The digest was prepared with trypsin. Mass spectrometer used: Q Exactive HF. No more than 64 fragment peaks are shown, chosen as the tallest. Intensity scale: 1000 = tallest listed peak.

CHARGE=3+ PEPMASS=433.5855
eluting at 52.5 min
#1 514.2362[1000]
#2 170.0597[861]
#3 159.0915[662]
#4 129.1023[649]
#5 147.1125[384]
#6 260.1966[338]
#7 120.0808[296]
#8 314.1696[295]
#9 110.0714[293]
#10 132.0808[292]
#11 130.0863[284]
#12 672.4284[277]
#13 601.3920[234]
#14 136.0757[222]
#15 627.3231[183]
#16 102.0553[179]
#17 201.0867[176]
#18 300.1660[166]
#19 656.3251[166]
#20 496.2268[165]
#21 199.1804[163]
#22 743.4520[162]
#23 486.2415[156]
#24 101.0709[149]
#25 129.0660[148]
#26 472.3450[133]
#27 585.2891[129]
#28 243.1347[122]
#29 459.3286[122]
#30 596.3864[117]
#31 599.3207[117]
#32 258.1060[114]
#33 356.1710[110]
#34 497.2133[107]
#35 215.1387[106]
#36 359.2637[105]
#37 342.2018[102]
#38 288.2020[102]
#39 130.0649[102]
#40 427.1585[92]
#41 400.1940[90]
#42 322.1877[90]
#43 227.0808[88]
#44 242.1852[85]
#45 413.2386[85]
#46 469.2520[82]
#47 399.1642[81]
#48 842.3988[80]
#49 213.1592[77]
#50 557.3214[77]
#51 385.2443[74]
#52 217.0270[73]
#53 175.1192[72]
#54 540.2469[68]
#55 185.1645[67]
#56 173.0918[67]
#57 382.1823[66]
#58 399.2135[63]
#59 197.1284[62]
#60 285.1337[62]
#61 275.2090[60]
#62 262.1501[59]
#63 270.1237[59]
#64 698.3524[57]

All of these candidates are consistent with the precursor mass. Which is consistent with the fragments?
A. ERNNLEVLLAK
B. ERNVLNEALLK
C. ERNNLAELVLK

The peptide is ERNNLAELVLK (C).

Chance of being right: 99%
Ions assigned:
- 102.0553: a1
- 129.1023: y1-H2O
- 130.0863: y1-NH3
- 147.1125: y1
- 242.1852: y2-H2O
- 260.1966: y2
- 314.1696: int LAE
- 342.2018: int ELV
- 359.2637: y3
- 382.1823: b3-H2O
- 400.1940: b3
- 413.2386: int AELV
- 472.3450: y4
- 486.2415: a4
- 496.2268: b4-H2O
- 497.2133: b4-NH3
- 514.2362: b4
- 601.3920: y5
- 627.3231: b5
- 672.4284: y6
- 698.3524: b6